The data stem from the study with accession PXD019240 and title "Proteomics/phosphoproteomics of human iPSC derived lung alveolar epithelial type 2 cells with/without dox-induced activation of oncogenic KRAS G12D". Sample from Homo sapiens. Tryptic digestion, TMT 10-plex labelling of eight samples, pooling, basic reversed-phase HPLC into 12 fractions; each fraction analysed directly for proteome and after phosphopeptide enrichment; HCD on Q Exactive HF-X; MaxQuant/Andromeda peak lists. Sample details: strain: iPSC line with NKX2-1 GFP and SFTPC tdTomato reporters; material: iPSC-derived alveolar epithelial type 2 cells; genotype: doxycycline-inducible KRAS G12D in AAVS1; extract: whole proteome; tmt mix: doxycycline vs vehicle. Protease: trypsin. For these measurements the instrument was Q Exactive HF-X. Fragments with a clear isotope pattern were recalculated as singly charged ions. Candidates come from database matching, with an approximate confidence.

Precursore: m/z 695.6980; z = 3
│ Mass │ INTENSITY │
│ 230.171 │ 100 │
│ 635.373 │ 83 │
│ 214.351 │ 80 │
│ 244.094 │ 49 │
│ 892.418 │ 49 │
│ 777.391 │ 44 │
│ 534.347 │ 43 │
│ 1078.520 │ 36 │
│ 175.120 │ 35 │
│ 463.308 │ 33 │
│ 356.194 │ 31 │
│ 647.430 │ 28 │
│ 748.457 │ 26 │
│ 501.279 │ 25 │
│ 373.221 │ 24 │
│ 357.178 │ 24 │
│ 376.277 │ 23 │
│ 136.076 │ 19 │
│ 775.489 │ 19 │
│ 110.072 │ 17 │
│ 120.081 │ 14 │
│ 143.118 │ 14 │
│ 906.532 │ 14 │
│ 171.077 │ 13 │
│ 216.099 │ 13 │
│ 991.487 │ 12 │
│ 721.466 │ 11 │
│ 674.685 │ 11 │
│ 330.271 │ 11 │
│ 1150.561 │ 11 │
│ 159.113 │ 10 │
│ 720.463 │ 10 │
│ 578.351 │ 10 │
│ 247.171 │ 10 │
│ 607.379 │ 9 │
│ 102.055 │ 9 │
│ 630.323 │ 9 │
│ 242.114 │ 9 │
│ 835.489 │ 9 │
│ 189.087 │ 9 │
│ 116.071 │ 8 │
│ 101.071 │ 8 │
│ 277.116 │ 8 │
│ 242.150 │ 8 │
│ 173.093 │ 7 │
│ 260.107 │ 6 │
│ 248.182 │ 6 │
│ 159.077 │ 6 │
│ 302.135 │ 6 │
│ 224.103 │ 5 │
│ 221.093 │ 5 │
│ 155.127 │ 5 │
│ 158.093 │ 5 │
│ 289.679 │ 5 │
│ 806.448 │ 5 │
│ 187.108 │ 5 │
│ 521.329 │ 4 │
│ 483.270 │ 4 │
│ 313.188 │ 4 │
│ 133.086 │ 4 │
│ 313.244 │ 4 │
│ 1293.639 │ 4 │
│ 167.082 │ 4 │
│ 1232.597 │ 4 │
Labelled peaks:
175.120 y1 +R
373.221 y3 +PT
501.279 y4 +Q
630.323 y5 +E
777.391 y6 +F
892.418 y7 +D
991.487 y8 +V
1078.520 y9 +S
521.329 b2 +K[TMT6plex]Y
578.351 b3 +G
289.679 b3++
635.373 b4 +G
748.457 b5 +I
835.489 b6 +S
158.093 y1-NH3
356.194 y3-NH3
483.270 y4-H2O
1232.597 y11-H2O
330.271 a1
607.379 a4
720.463 a5
159.077 int. AS
159.113 int. SV-CO
171.077 int. ST-H2O
173.093 int. TA
187.108 int. SV
189.087 int. ST
221.093 int. YG
302.135 int. SVD
101.071 imm Q
102.055 imm E
120.081 imm F
136.076 imm Y
230.171 cleaved tag
Candidate sequences: {"K[TMT6plex]YGGISTASVDFEQPTR": "85%", "[TMT6plex]-KYGGISTASVDFEQPTR": "15%"}
Formula: C89[13C]4H146N23[15N]O30; Theoretical neutral mass: 2084.0741 Da; Precursor error: -0.9 ppm; Bonds covered: 13 of 16